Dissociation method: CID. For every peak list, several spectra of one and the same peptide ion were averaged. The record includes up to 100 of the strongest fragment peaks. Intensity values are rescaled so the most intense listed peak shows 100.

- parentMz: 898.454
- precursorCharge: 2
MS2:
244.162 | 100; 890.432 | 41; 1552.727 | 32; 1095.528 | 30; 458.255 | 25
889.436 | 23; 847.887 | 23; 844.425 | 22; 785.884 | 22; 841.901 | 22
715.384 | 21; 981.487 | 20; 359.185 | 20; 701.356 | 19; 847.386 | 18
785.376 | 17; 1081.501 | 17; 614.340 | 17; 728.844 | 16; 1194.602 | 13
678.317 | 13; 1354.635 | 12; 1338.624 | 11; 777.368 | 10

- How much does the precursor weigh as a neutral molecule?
  (m/z − 1.00728) × 2 = 1794.893 Da.

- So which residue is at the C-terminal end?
  The residue is lysine (K).

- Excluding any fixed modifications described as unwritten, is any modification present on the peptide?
  Yes. Modification(s): carbamidomethylation on C5.

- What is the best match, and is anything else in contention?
  1. INLTC(+57.02)VNHETGVVDPK 99%

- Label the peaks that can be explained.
  244.162 -> y2, 359.185 -> y3, 458.255 -> y4, 614.340 -> y6, 701.356 -> b6, 715.384 -> y7, 841.901 -> y15^2+, 844.425 -> y8, 889.436 -> p-H2O^2+, 981.487 -> y9, 1081.501 -> b9, 1095.528 -> y10, 1194.602 -> y11, 1338.624 -> b12, 1354.635 -> y12, 1552.727 -> b14

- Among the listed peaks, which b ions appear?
  b6, b9, b12 and b14.

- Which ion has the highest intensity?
  The m/z 244.162 peak is y2, meaning the last 2 residues (PK), charge 1+.